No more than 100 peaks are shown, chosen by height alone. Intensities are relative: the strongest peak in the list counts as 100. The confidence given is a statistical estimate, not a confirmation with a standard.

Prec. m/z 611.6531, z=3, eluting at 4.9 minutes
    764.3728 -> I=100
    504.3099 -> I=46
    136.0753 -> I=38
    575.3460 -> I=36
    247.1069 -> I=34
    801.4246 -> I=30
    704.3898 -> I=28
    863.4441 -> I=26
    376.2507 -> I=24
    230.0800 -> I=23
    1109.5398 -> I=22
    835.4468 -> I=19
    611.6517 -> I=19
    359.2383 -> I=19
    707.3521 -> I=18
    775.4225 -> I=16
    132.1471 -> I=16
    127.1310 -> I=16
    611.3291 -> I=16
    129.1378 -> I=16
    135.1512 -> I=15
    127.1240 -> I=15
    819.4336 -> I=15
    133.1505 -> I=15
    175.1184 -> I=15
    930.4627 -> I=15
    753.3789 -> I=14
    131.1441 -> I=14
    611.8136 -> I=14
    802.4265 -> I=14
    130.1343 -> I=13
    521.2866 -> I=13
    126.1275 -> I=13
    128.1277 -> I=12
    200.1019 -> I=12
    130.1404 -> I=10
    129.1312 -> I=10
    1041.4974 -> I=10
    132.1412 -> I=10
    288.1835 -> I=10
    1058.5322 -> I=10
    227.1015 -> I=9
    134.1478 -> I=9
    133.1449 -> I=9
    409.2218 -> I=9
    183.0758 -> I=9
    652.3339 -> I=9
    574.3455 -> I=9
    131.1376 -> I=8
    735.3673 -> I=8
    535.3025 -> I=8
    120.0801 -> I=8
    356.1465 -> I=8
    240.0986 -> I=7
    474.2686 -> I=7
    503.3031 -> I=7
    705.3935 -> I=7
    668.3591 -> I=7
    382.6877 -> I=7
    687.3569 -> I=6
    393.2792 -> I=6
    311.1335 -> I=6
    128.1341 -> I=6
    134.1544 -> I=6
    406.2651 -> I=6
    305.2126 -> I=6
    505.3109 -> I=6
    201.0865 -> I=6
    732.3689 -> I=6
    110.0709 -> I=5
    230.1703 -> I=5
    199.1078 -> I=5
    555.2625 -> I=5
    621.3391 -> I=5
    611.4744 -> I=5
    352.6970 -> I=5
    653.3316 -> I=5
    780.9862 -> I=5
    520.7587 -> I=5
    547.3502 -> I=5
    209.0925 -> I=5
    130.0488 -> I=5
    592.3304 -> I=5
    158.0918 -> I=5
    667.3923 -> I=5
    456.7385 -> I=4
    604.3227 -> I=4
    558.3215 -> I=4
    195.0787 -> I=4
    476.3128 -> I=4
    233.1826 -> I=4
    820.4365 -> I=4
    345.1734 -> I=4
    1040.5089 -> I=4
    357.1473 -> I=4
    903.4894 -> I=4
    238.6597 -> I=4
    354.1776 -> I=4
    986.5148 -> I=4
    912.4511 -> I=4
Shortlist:
1. (+304.21)-AQAEAQQ(-17.03)PTFDALR - highly likely, 85%
Mods: a TMTpro tag on the N-terminus and ammonia loss on Q7; Formula: C74[13C]7H126N20[15N]2O26; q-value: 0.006; Protein: Plectin (PLEC, Q15149); Residues: 1274-1287; Order not fixed by the main ion series: P8-T9, A12-L13
Assignments: 120.08 [F immonium], 126.13 [reporter], 127.12 [reporter], 127.13 [reporter], 128.13 [reporter], 128.13 [reporter], 129.13 [reporter], 129.14 [reporter], 130.13 [reporter], 130.14 [reporter], 131.14 [reporter], 131.14 [reporter], 132.14 [reporter], 132.15 [reporter], 133.14 [reporter], 133.15 [reporter], 134.15 [reporter], 134.15 [reporter], 135.15 [reporter], 158.09 [y1-NH3], 175.12 [y1], 305.21 [intact tag], 311.13 [AQQ(-17.03) internal], 359.24 [y3], 376.25 [b1], 456.74 [y8-H2O++], 474.27 [y4], 476.31 [a2], 504.31 [b2], 505.31 [b2 iso1], 520.76 [y9-H2O++], 547.35 [a3], 558.32 [b3-NH3], 575.35 [b3], 611.65 [prec+++], 621.34 [y5], 687.36 [b4-NH3], 704.39 [b4], 705.39 [b4 iso1], 775.42 [b5], 801.42 [y7-H2O], 802.43 [y7-H2O iso1], 819.43 [y7], 820.44 [y7 iso1], 903.49 [b6], 912.45 [y8-H2O], 930.46 [y8], 1040.51 [y9-H2O], 1041.50 [y9-NH3], 1058.53 [y9]

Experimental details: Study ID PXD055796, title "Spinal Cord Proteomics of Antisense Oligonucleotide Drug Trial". Species: Homo sapiens. Sample details: run type: fraction series; material: spinal cord tissue; extract: high-pH reversed-phase peptide fraction; fraction: 56. Protease for the digest: trypsin. MS/MS on Orbitrap Astral, fragmentation by HCD.